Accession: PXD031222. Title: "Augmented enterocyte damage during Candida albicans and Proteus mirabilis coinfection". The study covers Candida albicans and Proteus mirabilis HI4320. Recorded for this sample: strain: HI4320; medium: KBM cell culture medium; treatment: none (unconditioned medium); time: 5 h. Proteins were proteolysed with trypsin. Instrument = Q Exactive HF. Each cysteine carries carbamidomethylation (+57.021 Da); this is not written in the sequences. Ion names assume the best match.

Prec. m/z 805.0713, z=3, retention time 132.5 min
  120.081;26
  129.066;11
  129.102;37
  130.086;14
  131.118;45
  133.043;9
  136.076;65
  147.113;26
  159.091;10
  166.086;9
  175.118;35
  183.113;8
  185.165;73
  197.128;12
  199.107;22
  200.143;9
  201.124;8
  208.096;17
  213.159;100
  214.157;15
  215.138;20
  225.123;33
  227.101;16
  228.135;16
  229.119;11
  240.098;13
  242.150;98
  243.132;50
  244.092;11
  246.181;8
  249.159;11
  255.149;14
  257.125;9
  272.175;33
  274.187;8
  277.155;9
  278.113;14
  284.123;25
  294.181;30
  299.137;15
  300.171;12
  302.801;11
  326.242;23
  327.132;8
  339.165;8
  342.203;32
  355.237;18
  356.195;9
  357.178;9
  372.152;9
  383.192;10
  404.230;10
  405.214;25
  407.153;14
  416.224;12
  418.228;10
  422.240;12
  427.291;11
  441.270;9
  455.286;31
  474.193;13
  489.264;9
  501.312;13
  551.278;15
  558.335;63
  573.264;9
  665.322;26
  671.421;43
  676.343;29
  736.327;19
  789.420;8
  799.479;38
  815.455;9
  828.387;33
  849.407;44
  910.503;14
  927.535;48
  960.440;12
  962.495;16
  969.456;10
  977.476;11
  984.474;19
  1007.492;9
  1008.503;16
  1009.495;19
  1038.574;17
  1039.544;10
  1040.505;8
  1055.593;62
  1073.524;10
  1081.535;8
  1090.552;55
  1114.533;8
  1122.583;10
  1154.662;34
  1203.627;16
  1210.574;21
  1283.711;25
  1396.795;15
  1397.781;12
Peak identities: imm(F) 120.081 | y1-18 129.102 | y1-17 130.086 | imm(Y) 136.076 | y1 147.113 | a2 214.157 | b2-17 225.123 | b2 242.150 | y2-17 277.155 | PEG internal 284.123 | y2 294.181 | b3 355.237 | NEQ internal 372.152 | PEGV internal 383.192 | y3-18 404.230 | y3-17 405.214 | YNE internal 407.153 | y3 422.240 | SRDD internal 474.193 | y4 551.278 | y5 665.322 | y6 828.387 | y8 984.474 | b9-17 1073.524 | b9 1090.552 | b10 1203.627 | y10 1210.574
Peptide call: IQLYVSRDDLPEGVYNEQFK [0.99]
Elemental formula: C109H165N27O35
Precursor mass error: -1.7 ppm
Bonds covered: 11 of 19
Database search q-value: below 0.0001
Species: Proteus mirabilis
Stretches of unproven order: I1-Q2, Y4-D9, P11-E12, G13-V14
Likely co-fragmented peptide: LVLEVQQQLGGGIVR (2+), giving y1 175.118 | b2 213.159 | y2 274.187 | b3 326.242 | b4 455.286 | y5 501.312 | y6 558.335 | y7 671.421 | y8 799.479 | y9 927.535 | y10 1055.593 | y11 1154.662 | y12 1283.711 | y13 1396.795